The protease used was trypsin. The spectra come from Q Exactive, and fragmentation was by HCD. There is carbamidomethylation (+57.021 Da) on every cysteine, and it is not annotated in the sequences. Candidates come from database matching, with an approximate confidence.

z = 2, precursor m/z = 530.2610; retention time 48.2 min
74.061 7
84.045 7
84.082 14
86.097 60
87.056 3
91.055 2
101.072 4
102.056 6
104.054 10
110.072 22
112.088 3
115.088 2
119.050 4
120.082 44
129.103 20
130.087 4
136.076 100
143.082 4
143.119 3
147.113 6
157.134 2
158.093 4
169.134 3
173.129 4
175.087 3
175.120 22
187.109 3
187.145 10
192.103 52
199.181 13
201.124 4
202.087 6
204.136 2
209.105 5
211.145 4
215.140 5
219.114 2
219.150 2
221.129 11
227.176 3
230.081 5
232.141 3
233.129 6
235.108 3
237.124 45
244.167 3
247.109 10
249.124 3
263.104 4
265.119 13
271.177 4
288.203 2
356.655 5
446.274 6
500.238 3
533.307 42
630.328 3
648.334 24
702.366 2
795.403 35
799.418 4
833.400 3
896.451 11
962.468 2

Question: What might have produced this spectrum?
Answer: YTFDSGTLR (0.99)

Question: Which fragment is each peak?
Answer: 74.061 is T immonium | 86.097 is L/I immonium | 112.088 is R-17 immonium | 120.082 is F immonium | 136.076 is Y immonium | 158.093 is y1-17 | 175.120 is y1 | 187.145 is TL-28 internal | 215.140 is TL internal | 221.129 is TF-28 internal | 235.108 is FD-28 internal | 237.124 is a2 | 247.109 is b2-18 | 249.124 is TF internal | 263.104 is FD internal | 265.119 is b2 | 271.177 is y2-17 | 288.203 is y2 | 446.274 is y4 | 533.307 is y5 | 630.328 is y6-18 | 648.334 is y6 | 795.403 is y7 | 896.451 is y8

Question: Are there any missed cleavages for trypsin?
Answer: There are none.

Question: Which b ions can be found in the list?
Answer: b2.

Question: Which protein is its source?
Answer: Carboxypeptidase regulatory-like domain-containing protein (KsCSTR_22620, Q1Q3D6, Kuenenia stuttgartiensis), residues 24 to 32.

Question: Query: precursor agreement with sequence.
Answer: The mass error is +3.9 ppm, as the calculated m/z is 530.2589.